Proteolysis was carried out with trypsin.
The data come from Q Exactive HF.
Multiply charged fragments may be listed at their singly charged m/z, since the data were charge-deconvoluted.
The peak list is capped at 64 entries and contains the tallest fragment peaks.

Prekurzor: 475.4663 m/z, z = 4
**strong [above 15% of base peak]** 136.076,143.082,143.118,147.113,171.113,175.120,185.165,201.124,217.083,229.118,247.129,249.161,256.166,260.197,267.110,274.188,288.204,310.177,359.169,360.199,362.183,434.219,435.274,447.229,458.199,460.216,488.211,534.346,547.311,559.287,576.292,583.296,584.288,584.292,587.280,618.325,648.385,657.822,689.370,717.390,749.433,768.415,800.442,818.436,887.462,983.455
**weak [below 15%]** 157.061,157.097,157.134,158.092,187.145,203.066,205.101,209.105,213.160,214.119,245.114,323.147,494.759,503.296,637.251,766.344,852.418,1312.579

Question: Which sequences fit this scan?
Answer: SRDEVSDEEYHELYK, 99%

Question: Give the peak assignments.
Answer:
136.076: immonium Y
147.113: y1
310.177: y2
359.169: b3
460.216: a4
488.211: b4
559.287: a5
587.280: b5
689.370: y5
1312.579: y10

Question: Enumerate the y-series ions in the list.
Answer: y1, y2, y5 and y10.

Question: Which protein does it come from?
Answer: Chaperone protein HtpG (htpG, A0ABY3Z9B6), residues 252 to 266.